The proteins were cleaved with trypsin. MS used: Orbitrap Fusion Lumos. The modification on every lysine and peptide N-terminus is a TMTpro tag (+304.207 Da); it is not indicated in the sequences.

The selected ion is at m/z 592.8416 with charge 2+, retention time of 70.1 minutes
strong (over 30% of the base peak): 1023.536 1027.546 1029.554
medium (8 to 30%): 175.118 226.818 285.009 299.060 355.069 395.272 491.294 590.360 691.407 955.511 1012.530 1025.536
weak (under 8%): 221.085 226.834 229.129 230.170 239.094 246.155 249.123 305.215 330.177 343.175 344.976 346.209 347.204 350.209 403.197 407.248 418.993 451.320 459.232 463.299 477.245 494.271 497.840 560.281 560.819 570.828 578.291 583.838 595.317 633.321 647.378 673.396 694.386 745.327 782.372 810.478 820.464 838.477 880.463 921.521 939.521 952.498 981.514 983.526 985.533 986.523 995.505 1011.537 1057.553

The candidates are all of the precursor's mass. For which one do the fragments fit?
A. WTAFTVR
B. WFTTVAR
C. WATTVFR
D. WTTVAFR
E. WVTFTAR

E, i.e. WVTFTAR. Counting the matched b and y ions gives 3 for A, 5 for B, 3 for C, 3 for D and 11 for E.

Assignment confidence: almost certain, 99%
Marked peaks: 175.118 is y1, 229.129 is y2-NH3, 246.155 is y2, 305.215 is tag ion, 330.177 is y3-NH3, 347.204 is y3, 463.299 is a1, 477.245 is y4-NH3, 491.294 is b1, 494.271 is y4, 578.291 is y5-NH3, 583.838 is parent-H2O++, 590.360 is b2, 595.317 is y5, 673.396 is b3-H2O, 691.407 is b3, 694.386 is y6, 810.478 is a4, 820.464 is b4-H2O, 838.477 is b4, 921.521 is b5-H2O, 939.521 is b5